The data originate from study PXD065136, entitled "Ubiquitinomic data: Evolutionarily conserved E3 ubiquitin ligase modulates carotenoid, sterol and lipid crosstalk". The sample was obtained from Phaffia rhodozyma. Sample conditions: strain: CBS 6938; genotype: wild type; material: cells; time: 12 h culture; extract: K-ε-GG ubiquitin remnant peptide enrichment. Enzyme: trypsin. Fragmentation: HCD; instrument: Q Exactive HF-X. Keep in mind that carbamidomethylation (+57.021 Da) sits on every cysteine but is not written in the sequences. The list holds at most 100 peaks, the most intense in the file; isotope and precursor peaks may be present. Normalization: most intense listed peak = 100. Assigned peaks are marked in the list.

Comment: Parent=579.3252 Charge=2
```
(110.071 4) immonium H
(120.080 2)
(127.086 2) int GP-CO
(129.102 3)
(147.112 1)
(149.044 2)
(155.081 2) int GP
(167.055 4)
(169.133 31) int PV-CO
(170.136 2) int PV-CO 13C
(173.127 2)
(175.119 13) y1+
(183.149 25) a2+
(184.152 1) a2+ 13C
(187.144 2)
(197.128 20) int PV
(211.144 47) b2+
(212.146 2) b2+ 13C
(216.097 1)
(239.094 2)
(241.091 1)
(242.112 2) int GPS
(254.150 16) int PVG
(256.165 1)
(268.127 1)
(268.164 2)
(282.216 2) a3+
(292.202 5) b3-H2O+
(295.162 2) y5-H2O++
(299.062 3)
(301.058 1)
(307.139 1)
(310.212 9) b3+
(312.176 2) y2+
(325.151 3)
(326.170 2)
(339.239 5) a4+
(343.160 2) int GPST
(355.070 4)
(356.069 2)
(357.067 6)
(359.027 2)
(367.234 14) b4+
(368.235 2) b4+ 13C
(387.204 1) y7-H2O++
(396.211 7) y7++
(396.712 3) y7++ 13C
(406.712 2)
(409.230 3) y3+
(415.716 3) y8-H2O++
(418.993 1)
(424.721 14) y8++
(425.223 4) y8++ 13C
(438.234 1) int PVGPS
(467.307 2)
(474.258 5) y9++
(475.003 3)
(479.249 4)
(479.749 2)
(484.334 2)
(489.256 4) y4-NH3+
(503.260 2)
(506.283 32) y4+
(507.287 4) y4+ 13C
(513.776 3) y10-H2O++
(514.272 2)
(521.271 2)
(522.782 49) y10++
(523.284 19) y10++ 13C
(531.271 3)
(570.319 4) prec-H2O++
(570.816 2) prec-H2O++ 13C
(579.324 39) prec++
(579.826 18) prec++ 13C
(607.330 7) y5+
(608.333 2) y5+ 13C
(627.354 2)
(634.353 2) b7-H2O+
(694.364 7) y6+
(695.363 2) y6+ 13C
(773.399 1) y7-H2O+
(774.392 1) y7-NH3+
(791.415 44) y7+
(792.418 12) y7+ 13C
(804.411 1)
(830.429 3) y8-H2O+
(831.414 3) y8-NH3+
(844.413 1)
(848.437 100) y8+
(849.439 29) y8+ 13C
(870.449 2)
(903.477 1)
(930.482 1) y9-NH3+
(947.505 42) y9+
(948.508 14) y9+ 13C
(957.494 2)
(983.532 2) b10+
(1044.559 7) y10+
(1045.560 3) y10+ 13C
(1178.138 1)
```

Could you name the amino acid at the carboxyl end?
R (arginine).

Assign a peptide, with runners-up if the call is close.
#1 LPVGPSTPPHR (99%)

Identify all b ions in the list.
b2, b3, b4 and b10.